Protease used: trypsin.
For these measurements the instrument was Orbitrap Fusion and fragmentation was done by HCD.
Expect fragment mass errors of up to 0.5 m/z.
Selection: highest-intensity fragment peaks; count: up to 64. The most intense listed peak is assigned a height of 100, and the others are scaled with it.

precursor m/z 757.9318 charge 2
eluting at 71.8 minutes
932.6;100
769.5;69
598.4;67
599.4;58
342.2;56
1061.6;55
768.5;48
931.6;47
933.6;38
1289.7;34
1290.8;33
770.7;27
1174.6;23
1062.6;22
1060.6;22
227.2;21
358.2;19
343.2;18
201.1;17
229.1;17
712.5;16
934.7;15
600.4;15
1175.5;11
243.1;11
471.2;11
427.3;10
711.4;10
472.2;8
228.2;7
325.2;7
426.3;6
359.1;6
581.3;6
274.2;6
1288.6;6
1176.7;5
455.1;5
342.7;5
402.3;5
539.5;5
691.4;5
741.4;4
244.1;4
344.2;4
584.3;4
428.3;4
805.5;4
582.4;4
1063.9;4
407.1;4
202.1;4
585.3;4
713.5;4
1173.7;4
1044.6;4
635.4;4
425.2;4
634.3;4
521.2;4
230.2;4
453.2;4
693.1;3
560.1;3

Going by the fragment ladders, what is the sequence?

The precursor has m/z 757.9318 and charge 2+, which gives a neutral mass of 1513.849 Da.

The y ladder begins at 19.018 (water plus a proton) and is read from the C-terminus:
y2 274.2: +255.2 = a gap that fits R + V (order open)
y3 402.3: +128.1 = K/Q
y5 598.4: +196.1 = a gap that fits P + V (order open)
y6 711.4: +113.0 = L/I
y7 768.5: +57.1 = G
y8 931.6: +163.1 = Y
y9 1060.6: +129.0 = E
y10 1173.7: +113.1 = L/I
y11 1288.6: +114.9 = D
The last y ion falls 226.3 short of MH+, which corresponds to a gap that fits E + P, or L/I + L/I (order open)

b series, reading in from the N-terminus, initial value a proton (1.007):
b2 227.2: +226.2 = a gap that fits E + P, or L/I + L/I (order open)
b3 342.2: +115.0 = D
b5 584.3: +242.1 = a gap that fits E + L/I, or K/Q + N (order open)

Putting the steps together: <226.2>DLEYGL<196.1>(K/Q)<255.2>. This is not a full sequence. Leu and Ile weigh the same, so both are written L.

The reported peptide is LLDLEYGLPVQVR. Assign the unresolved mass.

226.2 Da is LL, whose residues add up to 226.168.
196.1 Da is PV, whose residues add up to 196.121.
255.2 Da is VR, whose residues add up to 255.170.
Its calculated mass is 1513.850 Da, and the precursor gives 1513.849.

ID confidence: confident
Peak labels: y5 at 598.4, b3 at 342.2, y7 at 768.5, y8 at 931.6, y9 at 1060.6, b2 at 227.2, a4 at 427.3, y6 at 711.4, b3-NH3 at 325.2, y5-NH3 at 581.3, y2 at 274.2, y11 at 1288.6, y3 at 402.3, b5 at 584.3, y10 at 1173.7